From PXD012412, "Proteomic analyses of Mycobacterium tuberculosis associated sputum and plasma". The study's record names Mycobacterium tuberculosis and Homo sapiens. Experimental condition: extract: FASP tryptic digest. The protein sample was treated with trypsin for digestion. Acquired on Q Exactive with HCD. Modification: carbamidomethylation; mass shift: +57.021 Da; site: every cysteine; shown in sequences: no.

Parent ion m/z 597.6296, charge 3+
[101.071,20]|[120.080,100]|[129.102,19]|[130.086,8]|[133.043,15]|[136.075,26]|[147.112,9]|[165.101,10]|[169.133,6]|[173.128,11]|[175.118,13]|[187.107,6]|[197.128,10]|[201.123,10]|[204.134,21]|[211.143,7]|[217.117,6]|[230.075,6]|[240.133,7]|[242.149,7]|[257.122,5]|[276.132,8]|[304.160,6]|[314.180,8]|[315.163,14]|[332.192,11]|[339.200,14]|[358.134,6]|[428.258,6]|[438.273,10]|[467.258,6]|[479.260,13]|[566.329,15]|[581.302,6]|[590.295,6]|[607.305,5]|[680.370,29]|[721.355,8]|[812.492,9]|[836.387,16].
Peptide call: VPLQQNFQDNQFQGK
Conf.: 99%
Monoisotopic mass: 1789.8747 Da; Share of listed intensity explained: 78%; Backbone bonds with an ion: 11 of 14; Precursor neutral mass: 1789.867 Da
Peak identities: 147.112 (y1 +K), 204.134 (y2 +G), 332.192 (y3 +Q), 479.260 (y4 +F), 240.133 (y4 2+), 304.160 (y5 2+ +Q), 721.355 (y6 +N), 836.387 (y7 +D), 197.128 (b2 +VP), 438.273 (b4 +LQ), 566.329 (b5 +Q), 680.370 (b6 +N), 129.102 (y1-H2O), 130.086 (y1-NH3), 187.107 (y2-NH3), 314.180 (y3-H2O), 315.163 (y3-NH3), 590.295 (y5-NH3), 169.133 (a2), 211.143 (internal PL), 230.075 (internal DN), 242.149 (internal LQ), 257.122 (internal QQ), 276.132 (internal FQ), 339.200 (internal PLQ), 358.134 (internal QDN), 467.258 (internal PLQQ), 581.302 (internal PLQQN), 101.071 (Q immonium), 120.080 (F immonium)